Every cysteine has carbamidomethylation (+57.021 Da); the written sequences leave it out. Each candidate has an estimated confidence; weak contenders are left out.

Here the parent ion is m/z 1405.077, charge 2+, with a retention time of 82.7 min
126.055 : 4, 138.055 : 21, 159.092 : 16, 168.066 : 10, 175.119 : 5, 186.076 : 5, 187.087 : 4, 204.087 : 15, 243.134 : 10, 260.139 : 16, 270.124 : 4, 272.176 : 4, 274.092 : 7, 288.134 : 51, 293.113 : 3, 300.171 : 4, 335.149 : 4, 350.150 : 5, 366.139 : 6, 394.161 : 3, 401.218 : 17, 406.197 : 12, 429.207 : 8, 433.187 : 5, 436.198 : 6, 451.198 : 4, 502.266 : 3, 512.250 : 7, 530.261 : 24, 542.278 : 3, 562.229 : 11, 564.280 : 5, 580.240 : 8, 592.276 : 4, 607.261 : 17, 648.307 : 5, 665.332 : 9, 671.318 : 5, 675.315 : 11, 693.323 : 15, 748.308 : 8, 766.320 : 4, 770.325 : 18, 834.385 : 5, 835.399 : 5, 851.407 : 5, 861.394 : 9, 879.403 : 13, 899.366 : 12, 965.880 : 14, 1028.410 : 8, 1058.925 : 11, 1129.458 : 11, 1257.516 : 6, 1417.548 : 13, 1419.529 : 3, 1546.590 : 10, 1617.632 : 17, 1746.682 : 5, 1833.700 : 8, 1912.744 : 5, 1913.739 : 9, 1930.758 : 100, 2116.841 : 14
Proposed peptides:
#1 TWIEYWPSEAECQTEEYGNTCR (almost certain, 99%)
Theoretical neutral mass: 2808.1432 Da
Matched intensity: 78%
Backbone bonds with an ion: 19 of 21
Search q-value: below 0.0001
Organism: Dicentrarchus labrax
Peak assignments: 159.09 (Imm-W) | 175.12 (y1) | 243.13 (int(IE)) | 260.14 (a2) | 270.12 (b2-H2O) | 272.18 (int(WI-CO)) | 288.13 (b2) | 293.11 (int(EY)) | 300.17 (int(WI)) | 335.15 (y2) | 350.15 (int(YW)) | 401.22 (b3) | 406.20 (int(IEY)) | 436.20 (y3) | 502.27 (a4) | 512.25 (b4-H2O) | 530.26 (b4) | 592.28 (int(WIEY)) | 607.26 (y5) | 665.33 (a5) | 675.32 (b5-H2O) | 693.32 (b5) | 770.33 (y6) | 851.41 (a6) | 861.39 (b6-H2O) | 879.40 (b6) | 899.37 (y7) | 965.88 (y16²⁺) | 1028.41 (y8) | 1058.93 (y17²⁺) | 1129.46 (y9) | 1257.52 (y10) | 1417.55 (y11) | 1546.59 (y12) | 1617.63 (y13) | 1746.68 (y14) | 1833.70 (y15) | 1912.74 (y16-H2O) | 1913.74 (y16-NH3) | 1930.76 (y16) | 2116.84 (y17)

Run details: Taxonomy: Dicentrarchus labrax. Conditions of this sample: material: blood serum. The peptides result from digestion with trypsin. Source instrument: Orbitrap Exploris 480.